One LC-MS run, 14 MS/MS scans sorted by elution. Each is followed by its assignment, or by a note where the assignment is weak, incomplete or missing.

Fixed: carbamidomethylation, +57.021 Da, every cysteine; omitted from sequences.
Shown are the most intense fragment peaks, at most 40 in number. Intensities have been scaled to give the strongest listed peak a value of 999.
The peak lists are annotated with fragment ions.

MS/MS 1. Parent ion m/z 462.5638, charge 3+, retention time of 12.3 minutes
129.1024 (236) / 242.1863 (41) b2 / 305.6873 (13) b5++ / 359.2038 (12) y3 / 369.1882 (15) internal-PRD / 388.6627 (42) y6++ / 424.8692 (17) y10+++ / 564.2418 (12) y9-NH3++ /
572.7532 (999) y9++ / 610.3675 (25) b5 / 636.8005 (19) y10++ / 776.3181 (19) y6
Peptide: LKPRDPCCPSR
Probability correct: 0.90
Monoisotopic mass: 1384.6704 Da; Observed mass: 1384.670 Da; Residues whose order the peaks leave open: P3-D5, P6-C8, P9-R11

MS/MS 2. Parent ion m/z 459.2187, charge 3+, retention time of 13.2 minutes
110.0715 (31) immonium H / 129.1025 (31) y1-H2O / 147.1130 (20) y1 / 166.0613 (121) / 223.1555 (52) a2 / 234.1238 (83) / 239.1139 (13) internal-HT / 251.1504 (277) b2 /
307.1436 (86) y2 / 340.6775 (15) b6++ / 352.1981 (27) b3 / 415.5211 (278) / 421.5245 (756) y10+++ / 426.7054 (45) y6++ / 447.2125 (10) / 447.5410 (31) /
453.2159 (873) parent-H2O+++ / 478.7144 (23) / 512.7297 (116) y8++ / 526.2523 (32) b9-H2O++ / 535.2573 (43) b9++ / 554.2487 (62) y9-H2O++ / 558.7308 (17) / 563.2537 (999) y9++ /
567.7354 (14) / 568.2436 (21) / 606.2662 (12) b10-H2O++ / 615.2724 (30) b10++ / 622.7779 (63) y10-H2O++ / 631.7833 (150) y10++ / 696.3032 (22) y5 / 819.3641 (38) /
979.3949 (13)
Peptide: IHTGDRPYECK
Probability correct: 0.99
Monoisotopic mass: 1374.6350 Da; Observed mass: 1374.634 Da; Residues whose order the peaks leave open: G4-D5, P7-E9

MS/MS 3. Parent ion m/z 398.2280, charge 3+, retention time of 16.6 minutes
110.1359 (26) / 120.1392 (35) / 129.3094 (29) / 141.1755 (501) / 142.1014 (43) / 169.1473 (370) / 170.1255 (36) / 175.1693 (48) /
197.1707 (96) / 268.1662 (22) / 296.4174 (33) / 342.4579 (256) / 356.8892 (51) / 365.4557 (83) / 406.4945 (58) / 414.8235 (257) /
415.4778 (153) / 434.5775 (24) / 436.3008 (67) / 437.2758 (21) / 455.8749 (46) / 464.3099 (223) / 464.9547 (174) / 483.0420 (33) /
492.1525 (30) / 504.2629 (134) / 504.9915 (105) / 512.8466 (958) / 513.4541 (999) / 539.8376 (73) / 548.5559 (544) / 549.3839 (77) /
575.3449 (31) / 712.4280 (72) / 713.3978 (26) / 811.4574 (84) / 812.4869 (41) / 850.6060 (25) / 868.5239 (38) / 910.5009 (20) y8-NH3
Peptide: PAPVVHRGFGR
Probability correct: 0.60
Observed mass: 1191.662 Da

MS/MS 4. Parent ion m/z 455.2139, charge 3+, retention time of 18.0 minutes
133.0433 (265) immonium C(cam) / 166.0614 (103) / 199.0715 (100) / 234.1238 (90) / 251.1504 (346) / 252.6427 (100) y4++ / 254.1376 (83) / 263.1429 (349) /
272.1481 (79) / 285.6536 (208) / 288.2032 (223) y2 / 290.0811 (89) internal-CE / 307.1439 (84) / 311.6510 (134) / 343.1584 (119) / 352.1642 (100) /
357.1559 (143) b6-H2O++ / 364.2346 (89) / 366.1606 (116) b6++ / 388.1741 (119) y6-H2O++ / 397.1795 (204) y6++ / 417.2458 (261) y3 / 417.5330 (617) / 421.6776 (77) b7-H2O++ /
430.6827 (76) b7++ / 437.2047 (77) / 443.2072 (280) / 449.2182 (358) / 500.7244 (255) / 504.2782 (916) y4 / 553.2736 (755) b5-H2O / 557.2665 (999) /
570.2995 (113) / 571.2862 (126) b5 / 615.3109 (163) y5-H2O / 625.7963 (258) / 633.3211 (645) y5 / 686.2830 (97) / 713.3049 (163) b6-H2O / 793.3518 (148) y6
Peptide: EGREVCESELR
Probability correct: 0.99
Monoisotopic mass: 1362.6198 Da; Observed mass: 1362.620 Da; Residues whose order the peaks leave open: E1-V5, L10-R11

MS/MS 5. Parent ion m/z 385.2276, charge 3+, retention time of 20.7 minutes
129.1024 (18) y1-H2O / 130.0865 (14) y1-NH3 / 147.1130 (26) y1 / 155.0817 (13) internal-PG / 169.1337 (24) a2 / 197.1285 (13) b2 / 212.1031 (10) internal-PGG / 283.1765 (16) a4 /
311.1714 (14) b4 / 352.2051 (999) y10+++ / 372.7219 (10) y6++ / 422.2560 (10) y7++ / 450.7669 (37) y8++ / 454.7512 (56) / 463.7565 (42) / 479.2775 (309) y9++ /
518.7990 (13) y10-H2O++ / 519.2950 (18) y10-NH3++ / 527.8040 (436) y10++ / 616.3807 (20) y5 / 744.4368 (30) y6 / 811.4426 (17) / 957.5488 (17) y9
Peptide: VPGGVQARLEK
Probability correct: 0.99
Monoisotopic mass: 1152.6615 Da; Observed mass: 1152.661 Da; Residues whose order the peaks leave open: A7-E10

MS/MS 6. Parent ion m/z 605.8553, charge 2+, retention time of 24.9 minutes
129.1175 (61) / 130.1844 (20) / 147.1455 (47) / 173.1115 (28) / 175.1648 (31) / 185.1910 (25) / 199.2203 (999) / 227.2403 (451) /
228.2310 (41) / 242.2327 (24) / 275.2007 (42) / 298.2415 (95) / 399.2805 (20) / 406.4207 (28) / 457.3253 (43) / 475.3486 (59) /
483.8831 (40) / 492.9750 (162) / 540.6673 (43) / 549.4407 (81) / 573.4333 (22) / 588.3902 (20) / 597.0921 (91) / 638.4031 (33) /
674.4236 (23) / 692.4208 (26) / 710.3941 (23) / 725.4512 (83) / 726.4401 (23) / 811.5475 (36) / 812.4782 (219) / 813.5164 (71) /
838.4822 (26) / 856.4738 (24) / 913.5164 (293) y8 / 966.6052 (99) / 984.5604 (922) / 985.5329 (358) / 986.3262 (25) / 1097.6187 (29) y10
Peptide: LIATSSYSLKK
Probability correct: 0.60
Observed mass: 1209.696 Da

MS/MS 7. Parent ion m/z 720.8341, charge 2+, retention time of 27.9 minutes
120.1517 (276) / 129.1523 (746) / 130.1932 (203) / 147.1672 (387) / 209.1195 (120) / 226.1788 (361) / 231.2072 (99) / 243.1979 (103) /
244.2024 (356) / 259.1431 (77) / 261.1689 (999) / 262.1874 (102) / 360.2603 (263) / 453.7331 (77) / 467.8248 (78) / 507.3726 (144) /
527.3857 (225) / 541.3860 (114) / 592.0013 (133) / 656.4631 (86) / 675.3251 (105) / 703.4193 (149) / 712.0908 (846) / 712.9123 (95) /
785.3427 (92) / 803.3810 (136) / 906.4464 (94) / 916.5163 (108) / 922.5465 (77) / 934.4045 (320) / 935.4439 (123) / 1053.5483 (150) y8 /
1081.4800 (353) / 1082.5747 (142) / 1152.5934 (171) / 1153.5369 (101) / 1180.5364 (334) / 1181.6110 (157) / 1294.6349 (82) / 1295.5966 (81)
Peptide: EEEMRQMFVNK
Probability correct: 0.60
Observed mass: 1439.654 Da

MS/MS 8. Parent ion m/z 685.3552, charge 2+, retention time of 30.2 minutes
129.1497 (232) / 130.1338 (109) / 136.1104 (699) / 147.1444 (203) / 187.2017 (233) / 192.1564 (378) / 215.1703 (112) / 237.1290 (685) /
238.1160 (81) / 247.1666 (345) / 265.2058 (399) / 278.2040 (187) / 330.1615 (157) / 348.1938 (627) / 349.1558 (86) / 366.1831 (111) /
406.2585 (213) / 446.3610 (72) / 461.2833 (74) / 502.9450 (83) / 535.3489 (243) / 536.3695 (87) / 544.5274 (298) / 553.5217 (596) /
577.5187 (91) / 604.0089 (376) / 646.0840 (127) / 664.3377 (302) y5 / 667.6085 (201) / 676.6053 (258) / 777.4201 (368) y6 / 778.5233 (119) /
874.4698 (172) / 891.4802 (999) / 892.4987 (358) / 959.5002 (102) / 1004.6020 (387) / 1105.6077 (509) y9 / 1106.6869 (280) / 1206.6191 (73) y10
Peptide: YTTLNLEEKMK
Probability correct: 0.90
Monoisotopic mass: 1368.6959 Da; Observed mass: 1368.696 Da; Residues whose order the peaks leave open: T3-N5, E7-K11

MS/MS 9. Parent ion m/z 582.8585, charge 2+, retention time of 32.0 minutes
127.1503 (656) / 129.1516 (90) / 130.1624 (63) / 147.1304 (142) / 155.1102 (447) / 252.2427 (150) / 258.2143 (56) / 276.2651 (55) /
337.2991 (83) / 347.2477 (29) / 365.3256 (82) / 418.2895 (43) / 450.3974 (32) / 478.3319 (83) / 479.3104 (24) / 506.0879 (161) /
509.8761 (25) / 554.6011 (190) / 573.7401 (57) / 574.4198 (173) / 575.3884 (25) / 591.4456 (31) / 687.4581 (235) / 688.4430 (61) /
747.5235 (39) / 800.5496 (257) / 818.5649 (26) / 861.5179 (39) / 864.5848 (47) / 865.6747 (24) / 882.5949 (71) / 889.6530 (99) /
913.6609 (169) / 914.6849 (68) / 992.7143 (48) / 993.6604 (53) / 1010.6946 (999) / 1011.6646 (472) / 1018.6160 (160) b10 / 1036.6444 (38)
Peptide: GPPLLLRAAEK
Probability correct: 0.60
Observed mass: 1163.702 Da

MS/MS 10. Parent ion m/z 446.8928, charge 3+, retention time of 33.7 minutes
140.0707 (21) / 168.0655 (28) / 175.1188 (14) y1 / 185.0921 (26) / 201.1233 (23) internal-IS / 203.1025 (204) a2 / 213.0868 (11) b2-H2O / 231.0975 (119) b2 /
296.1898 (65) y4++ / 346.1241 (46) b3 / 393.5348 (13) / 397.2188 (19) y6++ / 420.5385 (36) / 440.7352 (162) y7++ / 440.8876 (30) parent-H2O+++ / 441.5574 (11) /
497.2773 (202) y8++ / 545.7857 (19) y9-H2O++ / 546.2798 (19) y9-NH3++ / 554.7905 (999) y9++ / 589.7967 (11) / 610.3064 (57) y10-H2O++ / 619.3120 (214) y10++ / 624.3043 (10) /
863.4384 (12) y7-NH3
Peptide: TEDISSDIFRR
Probability correct: 0.99
Monoisotopic mass: 1337.6575 Da; Observed mass: 1337.657 Da; Residues whose order the peaks leave open: S6-D7, I8-R10

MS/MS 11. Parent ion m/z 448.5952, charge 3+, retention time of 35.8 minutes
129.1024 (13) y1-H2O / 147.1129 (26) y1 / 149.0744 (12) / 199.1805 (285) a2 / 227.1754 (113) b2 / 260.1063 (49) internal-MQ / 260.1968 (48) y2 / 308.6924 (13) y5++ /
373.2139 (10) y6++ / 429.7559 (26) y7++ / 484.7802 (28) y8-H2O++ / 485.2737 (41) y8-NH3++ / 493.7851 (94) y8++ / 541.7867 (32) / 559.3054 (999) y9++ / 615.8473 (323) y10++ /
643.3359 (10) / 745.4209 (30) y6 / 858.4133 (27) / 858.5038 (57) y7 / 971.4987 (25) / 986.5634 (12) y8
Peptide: LLMQLEAREIK
Probability correct: 0.99
Monoisotopic mass: 1342.7643 Da; Observed mass: 1342.764 Da; Residues whose order the peaks leave open: A7-E9

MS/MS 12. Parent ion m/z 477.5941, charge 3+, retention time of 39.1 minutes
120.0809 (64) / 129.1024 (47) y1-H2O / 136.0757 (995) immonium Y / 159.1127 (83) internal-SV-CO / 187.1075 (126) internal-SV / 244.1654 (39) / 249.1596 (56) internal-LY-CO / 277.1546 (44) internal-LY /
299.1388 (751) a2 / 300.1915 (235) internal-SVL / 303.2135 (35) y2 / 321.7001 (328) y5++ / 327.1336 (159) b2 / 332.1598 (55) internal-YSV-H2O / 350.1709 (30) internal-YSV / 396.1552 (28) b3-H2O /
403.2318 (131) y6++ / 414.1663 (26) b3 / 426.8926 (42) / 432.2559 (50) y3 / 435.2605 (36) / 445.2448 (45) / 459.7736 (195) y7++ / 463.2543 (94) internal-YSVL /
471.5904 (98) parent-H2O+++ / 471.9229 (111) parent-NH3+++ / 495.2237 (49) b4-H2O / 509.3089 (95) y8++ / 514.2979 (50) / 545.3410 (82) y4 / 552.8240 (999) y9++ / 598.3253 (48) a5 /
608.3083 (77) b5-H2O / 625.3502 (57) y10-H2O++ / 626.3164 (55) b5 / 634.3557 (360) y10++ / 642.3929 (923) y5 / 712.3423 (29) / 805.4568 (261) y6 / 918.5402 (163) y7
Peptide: YYSVLYPLERK
Probability correct: 0.99
Monoisotopic mass: 1429.7606 Da; Observed mass: 1429.760 Da; Residues whose order the peaks leave open: R10-K11

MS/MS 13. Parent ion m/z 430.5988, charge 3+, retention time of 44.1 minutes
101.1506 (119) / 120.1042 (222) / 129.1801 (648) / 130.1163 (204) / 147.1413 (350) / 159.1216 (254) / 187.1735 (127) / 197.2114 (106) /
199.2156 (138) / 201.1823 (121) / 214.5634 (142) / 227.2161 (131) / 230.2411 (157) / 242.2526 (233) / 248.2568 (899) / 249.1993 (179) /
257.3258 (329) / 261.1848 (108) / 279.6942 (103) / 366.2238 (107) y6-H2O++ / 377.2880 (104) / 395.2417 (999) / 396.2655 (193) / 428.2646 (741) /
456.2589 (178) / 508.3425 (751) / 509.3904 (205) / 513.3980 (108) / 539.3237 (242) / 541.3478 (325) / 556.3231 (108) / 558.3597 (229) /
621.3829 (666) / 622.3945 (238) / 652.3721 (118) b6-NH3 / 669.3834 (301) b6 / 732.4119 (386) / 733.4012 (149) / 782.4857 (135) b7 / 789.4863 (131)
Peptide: LKADIQLLFTK
Probability correct: 0.60
Observed mass: 1288.775 Da

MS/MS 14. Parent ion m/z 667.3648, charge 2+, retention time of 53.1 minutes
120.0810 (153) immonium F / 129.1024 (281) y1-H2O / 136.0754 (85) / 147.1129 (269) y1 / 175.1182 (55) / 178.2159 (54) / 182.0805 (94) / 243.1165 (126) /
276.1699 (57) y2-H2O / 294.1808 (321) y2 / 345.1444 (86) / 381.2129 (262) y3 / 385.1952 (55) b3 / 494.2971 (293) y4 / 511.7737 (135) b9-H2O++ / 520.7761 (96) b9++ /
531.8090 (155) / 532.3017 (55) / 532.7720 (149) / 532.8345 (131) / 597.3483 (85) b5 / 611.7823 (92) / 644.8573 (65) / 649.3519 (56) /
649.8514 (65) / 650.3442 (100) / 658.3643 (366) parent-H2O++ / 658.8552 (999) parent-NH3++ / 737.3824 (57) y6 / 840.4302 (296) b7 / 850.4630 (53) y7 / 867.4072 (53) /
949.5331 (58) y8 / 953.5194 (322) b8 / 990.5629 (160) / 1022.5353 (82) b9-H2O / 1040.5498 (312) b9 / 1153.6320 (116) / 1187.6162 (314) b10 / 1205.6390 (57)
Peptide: NNRVINELSFK
Probability correct: 0.99
Monoisotopic mass: 1332.7150 Da; Observed mass: 1332.715 Da; Residues whose order the peaks leave open: N1-R3, N6-E7

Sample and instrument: Sample details: run type: standard. Fragmentation mode: HCD. No biological sample was used; the peptides were synthesised.